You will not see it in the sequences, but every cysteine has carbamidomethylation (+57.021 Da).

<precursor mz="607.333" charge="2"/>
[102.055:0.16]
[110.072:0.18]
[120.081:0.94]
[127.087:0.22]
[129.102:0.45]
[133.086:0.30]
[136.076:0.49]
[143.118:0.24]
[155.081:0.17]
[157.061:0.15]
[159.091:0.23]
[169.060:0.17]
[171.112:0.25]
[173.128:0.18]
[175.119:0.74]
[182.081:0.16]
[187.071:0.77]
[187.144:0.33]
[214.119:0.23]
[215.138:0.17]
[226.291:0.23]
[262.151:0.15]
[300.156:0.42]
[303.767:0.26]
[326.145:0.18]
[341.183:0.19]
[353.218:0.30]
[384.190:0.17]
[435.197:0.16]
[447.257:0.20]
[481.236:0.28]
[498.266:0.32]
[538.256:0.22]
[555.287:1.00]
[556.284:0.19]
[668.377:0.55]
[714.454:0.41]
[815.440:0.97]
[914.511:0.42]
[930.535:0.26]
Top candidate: EGLVFLGPPER (prob. 99%)
Modifications: none | Molecular formula: C56H88N14O16 | Bond coverage: 7 of 10 | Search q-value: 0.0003 | Neutral mass: 1212.651 Da | Residues the ladder does not order: E1-G2, P8-E10
Identified fragments: a1 = 102.055, imm. F = 120.081, internal GP-28 = 127.087, internal GL-28 = 143.118, internal GP = 155.081, b2-18 = 169.060, internal GL = 171.112, y1 = 175.119, b2 = 187.071, b3 = 300.156, y3-17 = 384.190, y4-17 = 481.236, y4 = 498.266, y5-17 = 538.256, y5 = 555.287, y6 = 668.377, y7 = 815.440, y8 = 914.511

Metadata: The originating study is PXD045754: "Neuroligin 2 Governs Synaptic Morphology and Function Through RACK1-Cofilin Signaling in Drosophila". Sample species: Drosophila melanogaster. Experimental condition: extract: affinity pull-down. Proteins were proteolysed with trypsin. The mass spectrometer used was Q Exactive, with HCD as the fragmentation method.